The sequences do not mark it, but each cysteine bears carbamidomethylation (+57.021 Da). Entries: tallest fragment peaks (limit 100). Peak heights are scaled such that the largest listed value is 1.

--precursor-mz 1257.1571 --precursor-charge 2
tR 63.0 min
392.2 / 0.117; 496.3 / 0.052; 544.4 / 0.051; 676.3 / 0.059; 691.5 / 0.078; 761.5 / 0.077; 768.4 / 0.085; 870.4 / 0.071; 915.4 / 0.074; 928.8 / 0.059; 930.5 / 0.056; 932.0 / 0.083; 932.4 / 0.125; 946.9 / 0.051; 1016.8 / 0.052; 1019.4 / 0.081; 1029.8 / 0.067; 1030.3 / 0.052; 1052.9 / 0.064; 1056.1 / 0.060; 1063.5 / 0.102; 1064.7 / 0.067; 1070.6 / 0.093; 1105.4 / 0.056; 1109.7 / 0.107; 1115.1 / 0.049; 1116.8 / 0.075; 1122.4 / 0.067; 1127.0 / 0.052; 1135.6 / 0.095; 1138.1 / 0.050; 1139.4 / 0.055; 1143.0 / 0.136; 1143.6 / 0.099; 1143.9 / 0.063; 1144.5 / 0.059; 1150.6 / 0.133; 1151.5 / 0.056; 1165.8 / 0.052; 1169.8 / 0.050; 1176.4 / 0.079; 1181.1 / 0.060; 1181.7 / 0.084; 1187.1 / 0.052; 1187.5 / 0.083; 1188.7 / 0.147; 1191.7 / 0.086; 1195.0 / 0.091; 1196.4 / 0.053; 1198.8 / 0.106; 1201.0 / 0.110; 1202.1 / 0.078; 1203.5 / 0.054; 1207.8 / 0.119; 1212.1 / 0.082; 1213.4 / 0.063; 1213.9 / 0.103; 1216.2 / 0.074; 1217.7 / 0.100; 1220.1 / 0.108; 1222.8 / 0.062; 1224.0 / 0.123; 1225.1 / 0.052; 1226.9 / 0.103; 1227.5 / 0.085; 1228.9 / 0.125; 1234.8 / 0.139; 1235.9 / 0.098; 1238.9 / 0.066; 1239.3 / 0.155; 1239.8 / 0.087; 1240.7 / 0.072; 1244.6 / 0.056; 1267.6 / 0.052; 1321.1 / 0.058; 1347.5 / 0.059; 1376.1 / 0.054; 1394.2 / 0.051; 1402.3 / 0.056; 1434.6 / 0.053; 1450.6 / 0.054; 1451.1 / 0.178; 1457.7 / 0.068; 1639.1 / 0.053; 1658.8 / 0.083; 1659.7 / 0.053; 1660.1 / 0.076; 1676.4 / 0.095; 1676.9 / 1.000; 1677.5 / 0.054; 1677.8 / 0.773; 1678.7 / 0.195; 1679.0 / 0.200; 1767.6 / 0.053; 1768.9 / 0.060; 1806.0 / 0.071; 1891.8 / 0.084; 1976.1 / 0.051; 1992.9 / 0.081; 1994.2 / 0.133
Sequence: LFLFTSKPEATQSMGQILESSAK (prob. 99%)
Modifications: none | Theoretical neutral mass: 2512.2883 Da | Matched intensity: 27% | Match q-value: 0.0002 | Measured neutral mass: 2512.300 Da
Peak assignments: {"y4": 392.2, "b6-H2O": 691.5, "y9-NH3": 915.4, "y9": 932.4, "y10 or b9": 1063.5, "y20++": 1070.6, "b10-H2O": 1116.8, "y21++": 1127.0, "y11": 1150.6, "y11 isotope": 1151.5, "y22-H2O++": 1191.7, "y22++": 1201.0, "a11": 1207.8, "b11-H2O": 1217.7, "y16-H2O": 1658.8, "y16-H2O isotope": 1659.7, "y16": 1676.9, "y18": 1891.8, "y19 or b18": 1992.9}

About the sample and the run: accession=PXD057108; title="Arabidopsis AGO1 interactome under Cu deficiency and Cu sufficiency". Sample source (organism): Arabidopsis thaliana. Recorded for this sample: strain: Col-0; material: seedlings; time: 12 days growth; extract: Strep-Tactin affinity purification of TST-AGO1 complexes. The digestion used trypsin. Spectra were recorded on Orbitrap Fusion using CID fragmentation. Fragment masses are of low resolution, good to about 0.5 m/z.